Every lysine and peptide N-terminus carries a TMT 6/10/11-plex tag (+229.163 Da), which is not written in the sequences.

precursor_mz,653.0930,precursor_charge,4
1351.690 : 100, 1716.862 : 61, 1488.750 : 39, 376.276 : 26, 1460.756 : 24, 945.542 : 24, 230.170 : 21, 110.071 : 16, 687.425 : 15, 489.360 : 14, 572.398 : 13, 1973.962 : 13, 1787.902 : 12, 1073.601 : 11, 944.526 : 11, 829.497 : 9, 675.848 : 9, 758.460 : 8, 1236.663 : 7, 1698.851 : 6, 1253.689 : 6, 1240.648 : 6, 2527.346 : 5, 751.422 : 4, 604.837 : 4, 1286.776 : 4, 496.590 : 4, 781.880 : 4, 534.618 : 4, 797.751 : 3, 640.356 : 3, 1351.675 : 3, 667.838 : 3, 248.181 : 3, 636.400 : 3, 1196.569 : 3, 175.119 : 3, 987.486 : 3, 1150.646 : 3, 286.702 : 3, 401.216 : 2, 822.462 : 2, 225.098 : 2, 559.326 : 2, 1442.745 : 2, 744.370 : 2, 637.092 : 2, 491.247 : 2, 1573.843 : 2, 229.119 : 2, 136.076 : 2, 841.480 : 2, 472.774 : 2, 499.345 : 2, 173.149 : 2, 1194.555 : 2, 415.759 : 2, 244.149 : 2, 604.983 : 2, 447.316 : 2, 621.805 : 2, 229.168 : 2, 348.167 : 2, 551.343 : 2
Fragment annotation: 376.28 y1+ +K; 489.36 y2+ +L; 636.40 y3+ +M[+15.9949]; 751.42 y4+ +D; 822.46 y5+ +A; 415.76 b3++ +NKE; 945.54 b4+ +D; 1073.60 b5+ +Q; 1236.66 b6+ +Y; 1351.69 b7+ +D; 1488.75 b8+ +H; 534.62 b9+++ +L; 1716.86 b10+ +D; 1787.90 b11+ +A; 1973.96 b13+ +AD; 987.49 b13++; 572.40 y3-CH4SO+; 687.43 y4-CH4SO+; 758.46 y5-CH4SO+; 829.50 y6-CH4SO+; 944.53 y7-CH4SO+; 1240.65 y9-H2O+; 667.84 b7-NH3++; 1698.85 b10-H2O+; 1460.76 a8+; 637.09 precursor-CH4SO++++; 229.12 internal LD; 110.07 imm(H); 136.08 imm(Y); 230.17 intact tag
Call: NKEDQYDHLDAADM[+15.9949]LK (confidence 99%)
Mods: oxidation on M14
Share of listed intensity explained: 82%
Bonds covered: 13 of 15
Precursor neutral mass: 2608.343 Da

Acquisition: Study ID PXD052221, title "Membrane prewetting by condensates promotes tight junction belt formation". Organism: Canis lupus familiaris. Conditions of this sample: strain: MDCK-II. Proteins were digested with trypsin. The instrument in this experiment was Orbitrap Fusion Lumos.